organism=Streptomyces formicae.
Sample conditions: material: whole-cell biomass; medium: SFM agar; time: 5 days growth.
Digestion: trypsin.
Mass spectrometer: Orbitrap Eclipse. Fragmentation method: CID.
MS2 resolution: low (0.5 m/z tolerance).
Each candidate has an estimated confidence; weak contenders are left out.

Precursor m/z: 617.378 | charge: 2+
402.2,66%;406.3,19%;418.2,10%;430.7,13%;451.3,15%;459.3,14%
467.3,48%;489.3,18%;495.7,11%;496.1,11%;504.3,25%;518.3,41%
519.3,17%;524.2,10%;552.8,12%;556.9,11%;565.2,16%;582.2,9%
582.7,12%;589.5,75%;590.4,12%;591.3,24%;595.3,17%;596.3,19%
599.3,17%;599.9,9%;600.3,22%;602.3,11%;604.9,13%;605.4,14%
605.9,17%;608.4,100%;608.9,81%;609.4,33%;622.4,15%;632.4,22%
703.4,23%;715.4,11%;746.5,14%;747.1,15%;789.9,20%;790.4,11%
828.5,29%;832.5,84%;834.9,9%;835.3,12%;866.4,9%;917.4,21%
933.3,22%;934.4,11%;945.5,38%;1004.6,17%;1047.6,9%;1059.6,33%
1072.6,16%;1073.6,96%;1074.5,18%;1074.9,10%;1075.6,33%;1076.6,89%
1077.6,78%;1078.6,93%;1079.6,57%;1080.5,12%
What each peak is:
- 402.2: y3
- 406.3: b1
- 519.3: b2
- 602.3: y5
- 608.4: p-18^2
- 632.4: b3
- 703.4: b4
- 715.4: y6
- 828.5: y7
- 832.5: b5
- 945.5: b6
- 1059.6: b7
Sequences that fit:
1. (tmtpro)-TLLAELNR | 99%
PTMs: a TMTpro tag on the N-terminus
Molecular formula: C48[13C]7H97N13[15N]2O16
Theoretical neutral mass: 1232.7413 Da
Matched intensity: 26%
Protein match: NADH-quinone oxidoreductase subunit D (nuoD, A0A291QD97)
Position in protein: 116-123
Observed mass: 1232.741 Da
Order taken from the database: none